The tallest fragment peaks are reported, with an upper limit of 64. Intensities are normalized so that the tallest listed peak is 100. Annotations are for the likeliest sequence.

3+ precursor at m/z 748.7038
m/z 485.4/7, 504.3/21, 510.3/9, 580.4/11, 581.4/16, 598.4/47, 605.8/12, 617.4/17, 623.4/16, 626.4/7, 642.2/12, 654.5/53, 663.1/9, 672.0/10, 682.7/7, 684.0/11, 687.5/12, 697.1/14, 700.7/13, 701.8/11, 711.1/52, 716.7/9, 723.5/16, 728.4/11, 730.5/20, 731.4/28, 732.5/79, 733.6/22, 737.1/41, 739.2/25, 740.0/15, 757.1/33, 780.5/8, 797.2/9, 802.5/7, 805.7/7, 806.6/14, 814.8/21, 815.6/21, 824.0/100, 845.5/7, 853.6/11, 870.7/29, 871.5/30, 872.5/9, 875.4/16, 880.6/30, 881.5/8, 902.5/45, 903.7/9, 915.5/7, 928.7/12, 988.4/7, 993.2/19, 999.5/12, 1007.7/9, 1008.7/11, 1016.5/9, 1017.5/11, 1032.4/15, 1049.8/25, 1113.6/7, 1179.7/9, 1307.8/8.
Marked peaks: 504.3 y4+, 617.4 y5+ +I, 732.5 y6+ +D, 845.5 y7+ +L, 902.5 y8+ +G, 1017.5 y9+ +D, 623.4 y11++ +NN, 723.5 y13++ +AE, 780.5 y14++ +N, 824.0 y15++ +S, 880.6 y16++ +I, 1016.5 y19++ +NSA, 485.4 b5+, 598.4 b6+ +I, 1113.6 b11+, 672.0 b13++ +ND, 700.7 b14++ +G, 757.1 b15++ +L, 928.7 b18++ +DID, 993.2 b19++ +E, 1049.8 b20++ +L, 1007.7 y19-H2O++, 580.4 b6-H2O+, 581.4 b6-NH3+, 663.1 b13-H2O++, 999.5 b10+ or y9-H2O+, 733.6 y6+ M+1
Call: VLNSAISNAENNDGLDIDELK
P(correct): 99%
Molecular formula: C93H154N26O38; Theoretical neutral mass: 2243.0917 Da; Bonds covered: 16 of 20; Stretches of unproven order: V1-L2, N3-A5, A9-E10

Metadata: Organisms in this study: Bathymodiolus thermophilus and Bathymodiolus azoricus. Experimental condition: material: gill tissue. Proteins were subjected to digestion with trypsin. The fragment scans are low resolution (about ±0.5 m/z).